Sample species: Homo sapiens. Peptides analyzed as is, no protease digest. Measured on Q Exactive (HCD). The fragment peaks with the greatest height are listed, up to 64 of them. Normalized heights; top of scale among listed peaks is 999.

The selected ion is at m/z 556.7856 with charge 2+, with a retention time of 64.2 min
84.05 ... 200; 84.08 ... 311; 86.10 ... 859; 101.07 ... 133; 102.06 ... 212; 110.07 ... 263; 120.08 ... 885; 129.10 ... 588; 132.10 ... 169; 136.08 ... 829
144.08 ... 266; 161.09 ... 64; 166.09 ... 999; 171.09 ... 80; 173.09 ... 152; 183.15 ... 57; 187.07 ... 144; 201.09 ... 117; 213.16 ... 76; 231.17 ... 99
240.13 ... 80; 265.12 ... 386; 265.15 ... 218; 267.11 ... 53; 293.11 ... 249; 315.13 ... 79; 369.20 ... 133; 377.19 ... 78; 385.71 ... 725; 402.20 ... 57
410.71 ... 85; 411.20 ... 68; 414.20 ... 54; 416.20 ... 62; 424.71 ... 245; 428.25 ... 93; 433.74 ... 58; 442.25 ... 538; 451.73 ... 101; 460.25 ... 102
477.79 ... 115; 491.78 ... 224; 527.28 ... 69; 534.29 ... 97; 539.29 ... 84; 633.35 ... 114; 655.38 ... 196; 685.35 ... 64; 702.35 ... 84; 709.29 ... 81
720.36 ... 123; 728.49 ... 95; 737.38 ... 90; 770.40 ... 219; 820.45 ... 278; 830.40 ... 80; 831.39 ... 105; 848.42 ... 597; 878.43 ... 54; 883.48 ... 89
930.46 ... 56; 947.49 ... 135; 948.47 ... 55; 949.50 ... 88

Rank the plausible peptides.
1. YEKLGEQVF (almost certain)

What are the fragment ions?
y1	166.09
y2	265.15
y7	820.45
y8	949.50
b2	293.11
b4	534.29
b6	720.36
b7	848.42
b7^2+	424.71
b8	947.49
b6-H2O	702.35
b7-H2O	830.40
b7-NH3	831.39
b7-NH3^2+	416.20
b8-NH3	930.46
a2	265.12
int. GE	187.07
int. GEQ	315.13
int. GEQV	414.20
int. EKLG	428.25
immonium E-H2O	84.05
immonium K-NH3	84.08
immonium L/I	86.10
immonium Q	101.07
immonium E	102.06
immonium F	120.08
immonium Y	136.08

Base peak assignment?
m/z 166.09 is labelled y1, which refers to the last residue (F), charge 1+.

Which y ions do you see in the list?
y1, y2, y7 and y8.

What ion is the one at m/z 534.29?
At m/z 534.29: b4, corresponding to the first 4 residues (YEKL), charge 1+.

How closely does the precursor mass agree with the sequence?
Taking 556.7848 as the calculated m/z, the error equals +1.5 ppm.